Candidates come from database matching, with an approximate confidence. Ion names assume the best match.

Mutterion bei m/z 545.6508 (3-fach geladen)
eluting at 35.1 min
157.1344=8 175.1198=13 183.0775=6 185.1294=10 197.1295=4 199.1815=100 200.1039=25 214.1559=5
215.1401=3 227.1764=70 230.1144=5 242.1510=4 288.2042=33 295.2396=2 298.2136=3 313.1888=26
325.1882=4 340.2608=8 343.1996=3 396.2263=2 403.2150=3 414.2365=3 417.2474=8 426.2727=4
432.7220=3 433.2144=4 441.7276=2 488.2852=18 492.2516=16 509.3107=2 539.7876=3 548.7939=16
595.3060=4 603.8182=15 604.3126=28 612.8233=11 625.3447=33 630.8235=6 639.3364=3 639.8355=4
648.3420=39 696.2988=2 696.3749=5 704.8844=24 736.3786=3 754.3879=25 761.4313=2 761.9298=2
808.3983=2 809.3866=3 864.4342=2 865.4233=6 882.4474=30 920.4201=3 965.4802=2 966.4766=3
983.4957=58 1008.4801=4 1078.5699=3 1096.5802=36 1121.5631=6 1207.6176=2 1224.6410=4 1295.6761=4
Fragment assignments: 175.1198 (y1); 288.2042 (y2); 417.2474 (y3); 488.2852 (y4); 625.3447 (y5); 754.3879 (y6); 882.4474 (y7); 441.7276 (y7 2+); 983.4957 (y8); 492.2516 (y8 2+); 1096.5802 (y9); 548.7939 (y9 2+); 1224.6410 (y10); 612.8233 (y10 2+); 1295.6761 (y11); 648.3420 (y11 2+); 704.8844 (y12 2+); 761.4313 (y13 2+); 227.1764 (b2); 340.2608 (b3); 736.3786 (y6-H2O); 864.4342 (y7-H2O); 865.4233 (y7-NH3); 432.7220 (y7-H2O 2+); 433.2144 (y7-NH3 2+); 965.4802 (y8-H2O); 966.4766 (y8-NH3); 1078.5699 (y9-H2O); 539.7876 (y9-H2O 2+); 1207.6176 (y10-NH3); 603.8182 (y10-H2O 2+); 604.3126 (y10-NH3 2+); 639.3364 (y11-H2O 2+); 696.3749 (y12-NH3 2+); 199.1815 (a2); 157.1344 (IA-CO internal); 185.1294 (IA internal); 197.1295 (LT-H2O internal); 200.1039 (AQ internal); 214.1559 (QL-CO internal); 215.1401 (LT internal); 230.1144 (TQ internal); 242.1510 (QL internal); 298.2136 (LIA internal); 313.1888 (IAQ internal); 325.1882 (QLT-H2O internal); 343.1996 (QLT internal); 414.2365 (AQLT internal); 426.2727 (LIAQ internal); 639.8355 (y11-H2O 2+ isotope); 761.9298 (y13 2+ isotope)
Peptide call: LLIAQLTQEHAEIR
Confidence in the match: 0.99
Modifications: none; Calculated monoisotopic mass: 1633.9152 Da; Error: +9.4 ppm; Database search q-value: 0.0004; Protein: UV-stimulated scaffold protein A (UVSSA, Q2YD98); Species: Homo sapiens

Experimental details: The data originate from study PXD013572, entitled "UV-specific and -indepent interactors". The sample under study is from Homo sapiens. The sample: strain: U2OS Flp-In/T-REx; material: cells, chromatin-enriched fraction; treatment: UV-C irradiation; dose: 20 J/m2; time: 1 h after UV; medium: DMEM with 10% fetal bovine serum. Enzymatic digestion was performed using trypsin. The spectra come from Q Exactive, and fragmentation was by HCD.